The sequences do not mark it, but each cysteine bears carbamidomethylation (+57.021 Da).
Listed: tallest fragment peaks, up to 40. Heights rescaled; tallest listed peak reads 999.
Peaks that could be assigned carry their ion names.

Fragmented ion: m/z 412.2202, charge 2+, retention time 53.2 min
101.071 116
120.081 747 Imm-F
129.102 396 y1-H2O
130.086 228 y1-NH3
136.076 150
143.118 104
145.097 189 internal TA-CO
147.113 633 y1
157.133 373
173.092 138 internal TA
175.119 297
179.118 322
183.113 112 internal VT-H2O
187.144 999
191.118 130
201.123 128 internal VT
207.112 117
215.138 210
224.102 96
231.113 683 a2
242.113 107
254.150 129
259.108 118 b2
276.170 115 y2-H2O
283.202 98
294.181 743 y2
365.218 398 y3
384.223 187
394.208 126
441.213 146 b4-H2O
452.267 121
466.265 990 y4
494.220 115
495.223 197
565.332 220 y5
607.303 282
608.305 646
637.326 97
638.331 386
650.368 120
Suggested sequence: [Glu->pyro-Glu]-EFVTAFK (confidence 0.75)

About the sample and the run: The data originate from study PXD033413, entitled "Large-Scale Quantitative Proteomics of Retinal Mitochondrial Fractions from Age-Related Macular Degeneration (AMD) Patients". Source organism: Homo sapiens. Sample details: material: retinal pigment epithelium, organelle-enriched fraction; clinical group: no AMD (Minnesota Grading System stage 1). Proteolytic enzyme: trypsin. The measurements were made on Orbitrap Fusion Lumos.